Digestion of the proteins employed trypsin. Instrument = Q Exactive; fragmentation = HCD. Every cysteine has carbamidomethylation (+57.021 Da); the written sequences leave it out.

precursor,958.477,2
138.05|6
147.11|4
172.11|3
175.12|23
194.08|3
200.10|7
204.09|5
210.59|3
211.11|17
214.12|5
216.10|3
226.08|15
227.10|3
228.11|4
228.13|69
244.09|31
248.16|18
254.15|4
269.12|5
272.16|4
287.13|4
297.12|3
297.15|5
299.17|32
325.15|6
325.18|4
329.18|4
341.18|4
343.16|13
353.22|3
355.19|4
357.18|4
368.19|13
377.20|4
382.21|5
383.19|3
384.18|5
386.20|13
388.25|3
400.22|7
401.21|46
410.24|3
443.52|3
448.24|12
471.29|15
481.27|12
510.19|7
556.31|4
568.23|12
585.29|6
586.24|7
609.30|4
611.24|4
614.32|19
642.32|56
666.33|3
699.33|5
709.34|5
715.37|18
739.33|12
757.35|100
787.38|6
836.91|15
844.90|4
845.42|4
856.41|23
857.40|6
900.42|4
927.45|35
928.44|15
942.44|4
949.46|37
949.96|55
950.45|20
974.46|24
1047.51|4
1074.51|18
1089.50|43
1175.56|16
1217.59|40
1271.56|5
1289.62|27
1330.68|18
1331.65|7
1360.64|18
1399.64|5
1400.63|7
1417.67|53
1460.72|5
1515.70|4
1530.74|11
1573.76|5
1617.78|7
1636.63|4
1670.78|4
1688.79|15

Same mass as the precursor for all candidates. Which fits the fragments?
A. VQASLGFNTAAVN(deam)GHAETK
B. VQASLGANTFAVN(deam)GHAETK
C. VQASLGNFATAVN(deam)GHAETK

Option B.

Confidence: 99%
Explained peaks: 147.11 is y1; 172.11 is int QA-CO; 200.10 is int QA; 211.11 is b2-NH3; 216.10 is int NT; 228.13 is b2; 248.16 is y2; 254.15 is int ASL-H2O; 269.12 is int QAS-H2O; 272.16 is int ASL; 287.13 is int QAS; 299.17 is b3; 343.16 is int AVN(deam)G; 368.19 is b4-H2O; 377.20 is y3; 386.20 is b4; 400.22 is int QASL; 448.24 is y4; 481.27 is b5-H2O; 556.31 is b6; 585.29 is y5; 642.32 is y6; 709.34 is y14 2+; 739.33 is y7-H2O; 757.35 is y7; 844.90 is y17 2+; 856.41 is y8; 900.42 is y18-NH3 2+; 927.45 is y9; 949.46 is p-H2O 2+; 949.96 is p-NH3 2+; 1074.51 is y10; 1175.56 is y11; 1289.62 is y12; 1331.65 is b14; 1360.64 is y13; 1399.64 is y14-H2O; 1400.63 is y14-NH3; 1417.67 is y14; 1530.74 is y15; 1617.78 is y16; 1670.78 is y17-H2O; 1688.79 is y17